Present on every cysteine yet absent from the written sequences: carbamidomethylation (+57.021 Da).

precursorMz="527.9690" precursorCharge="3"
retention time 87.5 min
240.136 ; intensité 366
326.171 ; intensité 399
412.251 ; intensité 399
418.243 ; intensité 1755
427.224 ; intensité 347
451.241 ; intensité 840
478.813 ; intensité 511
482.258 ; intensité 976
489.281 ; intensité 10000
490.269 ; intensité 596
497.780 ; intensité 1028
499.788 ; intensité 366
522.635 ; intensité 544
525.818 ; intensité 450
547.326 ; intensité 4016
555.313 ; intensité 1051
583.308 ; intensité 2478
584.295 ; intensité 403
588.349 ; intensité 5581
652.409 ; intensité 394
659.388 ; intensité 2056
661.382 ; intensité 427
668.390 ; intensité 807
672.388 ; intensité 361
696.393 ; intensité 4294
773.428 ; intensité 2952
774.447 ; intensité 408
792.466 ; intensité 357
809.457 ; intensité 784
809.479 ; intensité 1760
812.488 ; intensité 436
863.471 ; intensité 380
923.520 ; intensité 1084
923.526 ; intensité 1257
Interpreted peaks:
ion	m/z
int(PID)	326.171
y4	418.243
b4	427.224
y5	489.281
a6	555.313
b6	583.308
y6	588.349
y7	659.388
b7	696.393
y8	773.428
b8	809.479
b9	923.520
Candidates, best first:
  TPIDGVLINAVASVGR (confident)
Modified residues: none | Chemical formula: C69H120N20O22 | Theoretical neutral mass: 1580.8886 Da | Precursor mass error: -2.2 ppm | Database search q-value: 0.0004

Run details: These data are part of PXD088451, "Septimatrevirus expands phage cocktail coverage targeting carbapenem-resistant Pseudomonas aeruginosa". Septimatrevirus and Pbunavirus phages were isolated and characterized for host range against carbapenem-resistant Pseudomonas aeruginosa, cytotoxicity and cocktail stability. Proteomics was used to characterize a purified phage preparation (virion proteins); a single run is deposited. Proteolysis: trypsin. Note that the instrument was timsTOF HT.